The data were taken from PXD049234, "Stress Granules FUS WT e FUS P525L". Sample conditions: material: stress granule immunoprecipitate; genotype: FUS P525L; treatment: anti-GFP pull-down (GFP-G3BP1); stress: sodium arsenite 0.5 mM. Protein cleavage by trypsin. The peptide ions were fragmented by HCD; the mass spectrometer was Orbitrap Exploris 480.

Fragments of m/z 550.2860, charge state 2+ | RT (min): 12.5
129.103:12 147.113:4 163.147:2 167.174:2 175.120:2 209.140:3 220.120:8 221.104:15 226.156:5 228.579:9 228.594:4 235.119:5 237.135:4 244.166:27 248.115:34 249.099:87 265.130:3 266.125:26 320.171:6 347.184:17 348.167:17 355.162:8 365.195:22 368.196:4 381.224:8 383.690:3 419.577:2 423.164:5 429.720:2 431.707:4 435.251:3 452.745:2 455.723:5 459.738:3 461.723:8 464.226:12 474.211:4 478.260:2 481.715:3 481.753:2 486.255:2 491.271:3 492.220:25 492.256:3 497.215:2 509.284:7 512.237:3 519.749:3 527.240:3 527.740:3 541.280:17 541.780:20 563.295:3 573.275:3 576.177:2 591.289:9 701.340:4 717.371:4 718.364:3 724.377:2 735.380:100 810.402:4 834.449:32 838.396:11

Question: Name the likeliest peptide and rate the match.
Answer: {"QHVPEQHPK": "firm, 99%"}

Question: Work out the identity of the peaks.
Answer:
129.103: y1-H2O
147.113: y1
209.140: internal HV-CO
226.156: y2-H2O
235.119: internal HP
237.135: internal HV
244.166: y2
248.115: b2-H2O
249.099: b2-NH3
266.125: b2
347.184: b3-H2O
348.167: b3-NH3
355.162: internal PEQ
365.195: b3
368.196: y6++
381.224: y3
486.255: y8++
491.271: y4-H2O
492.220: internal PEQH
492.256: y4-NH3
509.284: y4
541.280: precursor-H2O++
541.780: precursor-H2O++ isotope
563.295: a5
573.275: b5-H2O
591.289: b5
701.340: b6-H2O
717.371: y6-H2O
735.380: y6
834.449: y7
838.396: b7-H2O

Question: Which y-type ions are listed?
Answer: y1, y2, y3, y4, y6, y7 and y8.

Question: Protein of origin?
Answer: Protein unc-45 homolog A (UNC45A, Q9H3U1), residues 618 to 626.

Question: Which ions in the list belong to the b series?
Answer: b2, b3 and b5.

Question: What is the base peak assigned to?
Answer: m/z 735.380, ion y6, the last 6 residues (PEQHPK), charge 1+.